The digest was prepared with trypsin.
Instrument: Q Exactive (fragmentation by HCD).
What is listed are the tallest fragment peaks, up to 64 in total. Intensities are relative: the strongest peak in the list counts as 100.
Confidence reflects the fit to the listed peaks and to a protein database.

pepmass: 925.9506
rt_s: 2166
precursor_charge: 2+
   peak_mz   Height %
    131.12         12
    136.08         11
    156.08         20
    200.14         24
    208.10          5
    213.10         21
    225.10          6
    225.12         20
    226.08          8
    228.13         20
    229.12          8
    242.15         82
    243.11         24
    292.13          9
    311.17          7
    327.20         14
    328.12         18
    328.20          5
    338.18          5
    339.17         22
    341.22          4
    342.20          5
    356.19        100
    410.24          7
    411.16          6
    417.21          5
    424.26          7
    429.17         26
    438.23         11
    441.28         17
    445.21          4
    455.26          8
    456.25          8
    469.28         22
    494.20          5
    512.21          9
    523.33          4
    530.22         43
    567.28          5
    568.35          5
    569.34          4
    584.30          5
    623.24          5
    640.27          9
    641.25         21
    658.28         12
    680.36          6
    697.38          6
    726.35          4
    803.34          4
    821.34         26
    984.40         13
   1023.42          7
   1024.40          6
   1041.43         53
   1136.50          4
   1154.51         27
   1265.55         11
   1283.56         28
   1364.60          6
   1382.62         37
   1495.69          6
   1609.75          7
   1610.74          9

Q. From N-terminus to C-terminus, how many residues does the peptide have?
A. Length: 16 residues.

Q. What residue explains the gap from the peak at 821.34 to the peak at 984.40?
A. The match is tyrosine (Y): gap 163.06, residue mass 163.06.

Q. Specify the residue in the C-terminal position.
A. H, that is, histidine.

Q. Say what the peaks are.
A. {"y1 +H": 156.08, "y2 +G": 213.10, "y3 +D": 328.12, "y4 +T": 429.17, "y5 +T": 530.22, "y6 +Q": 658.28, "y7 +Y": 821.34, "y8 +Y": 984.40, "y9 +G": 1041.43, "y10 +L": 1154.51, "y11 +E": 1283.56, "y12 +V": 1382.62, "y13 +I": 1495.69, "y14 +N": 1609.75, "b2 +IQ": 242.15, "b3 +N": 356.19, "b4 +I": 469.28, "b5 +V": 568.35, "b6 +E": 697.38, "y4-H2O": 411.16, "y5-H2O": 512.21, "y6-H2O": 640.27, "y6-NH3": 641.25, "y7-H2O": 803.34, "y9-H2O": 1023.42, "y9-NH3": 1024.40, "y10-H2O": 1136.50, "y11-H2O": 1265.55, "y12-H2O": 1364.60, "b2-NH3": 225.12, "b3-H2O": 338.18, "b3-NH3": 339.17, "b6-NH3": 680.36, "a3": 328.20, "a4": 441.28, "internal NI-CO": 200.14, "internal NI": 228.13, "internal VE": 229.12, "internal QN": 243.11, "internal YQ": 292.13, "internal NIV": 327.20, "internal IVE": 342.20, "internal QNIV": 455.26, "internal NIVE": 456.25, "imm(Y)": 136.08, "y14 isotope": 1610.74}

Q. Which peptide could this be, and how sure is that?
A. IQNIVELGYYQTTDGH (99%)

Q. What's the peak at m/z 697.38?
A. The identity of the m/z 697.38 peak is b6: the first 6 residues (IQNIVE), charge 1+.

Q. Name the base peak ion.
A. m/z 356.19 is assigned as b3, that is, the first 3 residues (IQN), charge 1+.